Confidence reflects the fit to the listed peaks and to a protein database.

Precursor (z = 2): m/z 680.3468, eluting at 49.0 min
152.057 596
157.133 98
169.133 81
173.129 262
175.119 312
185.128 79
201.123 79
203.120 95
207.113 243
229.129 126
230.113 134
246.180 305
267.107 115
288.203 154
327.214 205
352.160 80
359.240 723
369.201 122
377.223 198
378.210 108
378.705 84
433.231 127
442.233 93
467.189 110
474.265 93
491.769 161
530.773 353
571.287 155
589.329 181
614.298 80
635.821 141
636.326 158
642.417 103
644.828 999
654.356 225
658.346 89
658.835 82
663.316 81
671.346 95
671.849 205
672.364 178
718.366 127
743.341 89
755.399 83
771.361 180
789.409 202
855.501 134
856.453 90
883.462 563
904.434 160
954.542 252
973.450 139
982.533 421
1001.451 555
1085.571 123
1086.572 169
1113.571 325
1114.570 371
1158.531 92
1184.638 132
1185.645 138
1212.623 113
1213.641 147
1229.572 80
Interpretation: LADRDAETEIRA
Estimated confidence: 99%
Modifications: none; Chemical formula: C55H94N18O22; Intensity explained: 29%; Backbone bonds with an ion: 8 of 11; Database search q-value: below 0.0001; Protein match: Anthraniloyl-CoA monooxygenase (SPOA0407, Q5LKH4); Residues: 753-764; Organism: Ruegeria pomeroyi; Measured neutral mass: 1358.679 Da; Stretches of unproven order: L1-A2, T8-E9, I10-R11
Peak identities: a2 157.133; b2 185.128; y2-NH3 229.129; y3 359.240; y9^2 530.773; b5 571.287; y5 589.329; b11^2 635.821; b11^2 iso1 636.326; prec-H2O^2 671.346; y6 718.366; b7 771.361; y7 789.409; y8 904.434; a9 973.450; b9 1001.451; y10-NH3 1158.531; y11-NH3 1229.572
Probably co-isolated: RAVPTETQVMVK (2+, m/z 679.88): y2 246.180; b3 327.214; y3 377.223; b6 654.356; b7 755.399; b8 883.462; b9 982.533; b10 1113.571

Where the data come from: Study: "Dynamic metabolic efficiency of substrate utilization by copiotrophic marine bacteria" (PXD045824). Species listed for the study: Alteromonas macleodii and Ruegeria pomeroyi DSS-3. Sample details: strain: DSS-3; material: cells; medium: glucose + acetate. Cleavage enzyme: trypsin. Source instrument: Orbitrap Fusion.